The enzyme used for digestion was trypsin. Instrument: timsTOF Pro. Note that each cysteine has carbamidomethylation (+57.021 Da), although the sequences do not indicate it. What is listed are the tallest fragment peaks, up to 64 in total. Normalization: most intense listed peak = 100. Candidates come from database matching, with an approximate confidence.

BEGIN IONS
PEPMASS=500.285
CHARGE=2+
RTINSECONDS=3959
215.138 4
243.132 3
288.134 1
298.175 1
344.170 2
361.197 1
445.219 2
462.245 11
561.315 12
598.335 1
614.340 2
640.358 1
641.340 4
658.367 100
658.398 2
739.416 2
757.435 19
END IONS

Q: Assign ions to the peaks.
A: 361.197: y2; 462.245: y3; 561.315: y4; 658.367: y5; 757.435: y6; 243.132: b2; 344.170: y2-NH3; 445.219: y3-NH3; 640.358: y5-H2O; 641.340: y5-NH3; 215.138: a2; 288.134: internal-TW; 298.175: internal-PVT

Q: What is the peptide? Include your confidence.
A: EIVPVTWR
Assignment confidence: firm

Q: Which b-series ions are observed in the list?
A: b2.

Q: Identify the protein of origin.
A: Mitochondrial import receptor subunit tom22 (tom22, O13813), residues 60 to 67.